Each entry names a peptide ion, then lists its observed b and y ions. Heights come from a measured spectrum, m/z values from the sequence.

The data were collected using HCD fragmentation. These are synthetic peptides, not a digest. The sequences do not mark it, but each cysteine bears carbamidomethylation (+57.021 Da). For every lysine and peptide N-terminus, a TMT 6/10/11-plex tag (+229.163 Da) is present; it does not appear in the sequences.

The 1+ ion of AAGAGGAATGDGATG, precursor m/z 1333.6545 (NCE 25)
301.207	7	b1
372.244	10	b2
429.266	6	b3
500.303	21	b4
557.324	10	b5
578.242	3	y7
614.346	10	b6
649.279	2	y8
685.383	31	b7
756.420	38	b8
834.359	5	y11
857.468	31	b9
905.396	2	y12
914.489	10	b10
962.417	7	y13
1029.516	100	b11
1033.454	11	y14
1086.538	10	b12
1157.575	31	b13
1258.623	21	b14

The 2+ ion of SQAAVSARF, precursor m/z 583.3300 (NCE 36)
166.086	7	y1
317.202	19	b1
322.187	4	y2
393.224	5	y3
445.261	21	b2
480.257	10	y4
500.790	49	b8²⁺
516.298	40	b3
579.325	7	y5
587.335	100	b4
650.362	16	y6
686.403	59	b5
721.399	23	y7
773.435	37	b6
844.473	19	b7
849.458	22	y8

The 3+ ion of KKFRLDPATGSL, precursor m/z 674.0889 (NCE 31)
132.102	8	y1
219.134	17	y2
545.293	33	y6
738.487	100	b6²⁺
901.566	8	b10²⁺

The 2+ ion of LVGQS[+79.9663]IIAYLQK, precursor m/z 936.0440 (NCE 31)
343.254	100	b1
376.276	63	y1
442.323	70	b2
499.344	28	b3
504.334	50	y2
617.418	42	y3
627.403	38	b4
780.482	38	y4
851.519	59	y5
964.603	31	y6
1020.569	8	b7
1077.687	20	y7
1091.606	7	b8
1244.685	3	y8
1254.670	4	b9
1429.765	4	y10
1528.834	3	y11

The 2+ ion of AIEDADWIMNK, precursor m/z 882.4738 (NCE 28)
301.207	35	b1
376.276	25	y1
414.291	30	b2
490.319	27	y2
543.334	27	b3
621.359	46	y3
658.361	80	b4
729.398	15	b5
734.443	22	y4
844.425	100	b6
920.523	85	y5
1030.504	21	b7
1035.549	11	y6
1106.587	49	y7
1143.588	26	b8
1221.614	15	y8
1274.629	13	b9
1350.656	17	y9
1388.672	6	b10
1463.740	15	y10

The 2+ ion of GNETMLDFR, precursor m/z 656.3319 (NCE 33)
175.119	9	y1
287.192	2	b1
322.187	100	y2
401.235	2	b2
437.214	1	y3
530.277	6	b3
631.325	7	b4
762.365	11	b5
782.387	3	y6
875.449	6	b6
990.476	66	b7
1025.472	1	y8
1137.545	3	b8

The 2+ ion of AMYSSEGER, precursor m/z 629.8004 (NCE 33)
175.119	100	y1
301.207	36	b1
361.183	65	y3
432.248	31	b2
595.311	22	b3
664.290	15	y6
682.343	19	b4
769.375	18	b5
827.353	22	y7
898.418	45	b6
955.439	22	b7
958.393	30	y8
1084.482	32	b8

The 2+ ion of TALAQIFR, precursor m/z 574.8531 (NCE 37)
175.119	56	y1
322.187	8	y2
331.218	18	b1
402.255	21	b2
435.271	4	y3
515.339	39	b3
563.330	5	y4
586.376	48	b4
634.367	13	y5
714.435	100	b5
747.451	14	y6
818.488	32	y7
827.519	35	b6
974.587	14	b7

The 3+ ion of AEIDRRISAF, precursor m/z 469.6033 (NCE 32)
166.086	58	y1
237.123	13	y2
301.207	8	b1
324.155	2	y3
375.224	100	y6²⁺
407.735	4	b5²⁺
430.250	56	b2
432.738	3	y7²⁺
485.785	4	b6²⁺
489.280	25	y8²⁺
542.327	3	b7²⁺
543.334	10	b3
553.801	9	y9²⁺
585.843	3	b8²⁺
593.341	8	y5
621.362	2	b9²⁺
658.361	80	b4
749.442	2	y6

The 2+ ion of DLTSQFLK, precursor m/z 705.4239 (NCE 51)
345.197	100	b1
376.276	13	y1
458.281	21	b2
489.360	5	y2
559.329	14	b3
636.428	2	y3
646.361	9	b4
774.419	4	b5

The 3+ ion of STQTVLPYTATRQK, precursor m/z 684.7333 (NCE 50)
317.202	40	b1
376.276	42	y1
418.250	39	b2
504.334	27	y2
546.308	90	b3
597.346	4	y8²⁺
647.356	100	b4
746.425	37	b5
832.520	5	y5
859.509	13	b6
933.568	4	y6
1096.631	4	y7
1193.684	24	y8
1306.768	6	y9

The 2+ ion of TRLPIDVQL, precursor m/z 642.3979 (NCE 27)
260.160	6	y2
359.229	2	y3
405.774	3	b5²⁺
463.287	100	b6²⁺
487.319	2	b2
512.821	14	b7²⁺
576.851	70	b8²⁺
600.403	2	b3
684.393	2	y6
810.540	1	b5
925.567	4	b6
1024.635	5	b7